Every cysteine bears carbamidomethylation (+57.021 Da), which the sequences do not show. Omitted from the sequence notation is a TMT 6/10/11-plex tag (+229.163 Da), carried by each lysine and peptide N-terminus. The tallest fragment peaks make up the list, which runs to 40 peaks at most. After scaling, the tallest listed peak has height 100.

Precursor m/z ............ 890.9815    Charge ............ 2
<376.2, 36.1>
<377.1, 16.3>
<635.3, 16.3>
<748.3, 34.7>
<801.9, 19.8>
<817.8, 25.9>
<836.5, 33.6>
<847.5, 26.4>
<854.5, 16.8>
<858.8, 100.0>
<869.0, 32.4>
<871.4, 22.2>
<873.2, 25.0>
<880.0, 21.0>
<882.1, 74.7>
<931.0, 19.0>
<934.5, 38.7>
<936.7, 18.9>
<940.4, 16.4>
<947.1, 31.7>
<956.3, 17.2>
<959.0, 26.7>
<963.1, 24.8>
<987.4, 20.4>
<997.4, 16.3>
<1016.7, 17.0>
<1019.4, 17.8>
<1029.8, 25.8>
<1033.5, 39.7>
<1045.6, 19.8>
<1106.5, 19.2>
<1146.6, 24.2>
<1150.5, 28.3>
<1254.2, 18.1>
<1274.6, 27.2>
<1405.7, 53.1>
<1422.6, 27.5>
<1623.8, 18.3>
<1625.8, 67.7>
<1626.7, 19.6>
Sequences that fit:
  EMGQMQVLQMK 99%
Mods: only the fixed ones | Chemical formula: C70[13C]8H135N17[15N]2O21S3 | Mass error: +1.9 ppm | Bonds covered: 7 of 10 | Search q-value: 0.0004 | Source protein: DNA repair protein RAD50 (RAD50, Q92878) | Species: Homo sapiens | Residues the ladder does not order: M2-Q4, M5-Q6
Peak assignments:
<376.2, 36.1> "y1"
<377.1, 16.3> "unassigned"
<635.3, 16.3> "y3"
<748.3, 34.7> "y4"
<801.9, 19.8> "unassigned"
<817.8, 25.9> "unassigned"
<836.5, 33.6> "unassigned"
<847.5, 26.4> "y5"
<854.5, 16.8> "unassigned"
<858.8, 100.0> "unassigned"
<869.0, 32.4> "unassigned"
<871.4, 22.2> "unassigned"
<873.2, 25.0> "unassigned"
<880.0, 21.0> "unassigned"
<882.1, 74.7> "p-H2O++"
<931.0, 19.0> "unassigned"
<934.5, 38.7> "b6"
<936.7, 18.9> "unassigned"
<940.4, 16.4> "unassigned"
<947.1, 31.7> "unassigned"
<956.3, 17.2> "unassigned"
<959.0, 26.7> "unassigned"
<963.1, 24.8> "unassigned"
<987.4, 20.4> "unassigned"
<997.4, 16.3> "unassigned"
<1016.7, 17.0> "unassigned"
<1019.4, 17.8> "unassigned"
<1029.8, 25.8> "unassigned"
<1033.5, 39.7> "b7"
<1045.6, 19.8> "unassigned"
<1106.5, 19.2> "y7"
<1146.6, 24.2> "b8"
<1150.5, 28.3> "unassigned"
<1254.2, 18.1> "unassigned"
<1274.6, 27.2> "b9"
<1405.7, 53.1> "b10"
<1422.6, 27.5> "y10"
<1623.8, 18.3> "unassigned"
<1625.8, 67.7> "unassigned"
<1626.7, 19.6> "unassigned"

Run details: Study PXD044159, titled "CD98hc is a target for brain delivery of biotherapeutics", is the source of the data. The sample was prepared from Homo sapiens. Digested with trypsin. Acquisition details: instrument Orbitrap Fusion, fragmentation CID. Fragments were measured at unit resolution, so match them within 0.5 m/z.